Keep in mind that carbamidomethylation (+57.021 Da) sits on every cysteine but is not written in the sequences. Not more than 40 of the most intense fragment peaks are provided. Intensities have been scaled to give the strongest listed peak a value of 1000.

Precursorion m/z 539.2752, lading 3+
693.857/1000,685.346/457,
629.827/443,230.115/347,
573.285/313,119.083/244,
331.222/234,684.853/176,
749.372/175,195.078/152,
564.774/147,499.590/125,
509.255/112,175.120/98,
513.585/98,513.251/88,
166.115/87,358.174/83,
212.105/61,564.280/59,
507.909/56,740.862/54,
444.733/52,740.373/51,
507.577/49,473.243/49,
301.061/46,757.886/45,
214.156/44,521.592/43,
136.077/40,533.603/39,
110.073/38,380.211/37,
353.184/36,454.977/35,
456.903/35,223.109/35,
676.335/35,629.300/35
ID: TQQIQEELEADRR
Confidence: firm
Calculated monoisotopic mass: 1614.7962 Da; Error: +4.7 ppm; Share of listed intensity explained: 75%; Taxon: Homo sapiens; Order not fixed by the main ion series: L8-D11
Peaks accounted for: y2²⁺ = 166.115 | y1 = 175.120 | b2-H2O = 212.105 | b2 = 230.115 | y2 = 331.222 | b3 = 358.174 | y6²⁺ = 380.211 | y7²⁺ = 444.733 | y8²⁺ = 509.255 | precursor-NH3³⁺ = 533.603 | y9-H2O²⁺ = 564.280 | y9-NH3²⁺ = 564.774 | y9²⁺ = 573.285 | y5-NH3 = 629.300 | y10²⁺ = 629.827 | y11-H2O²⁺ = 684.853 | y11-NH3²⁺ = 685.346 | y11²⁺ = 693.857 | y12-NH3²⁺ = 749.372 | y12²⁺ = 757.886

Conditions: Organism: Homo sapiens. Proteolysis was carried out with trypsin. The experiment used HCD for fragmentation.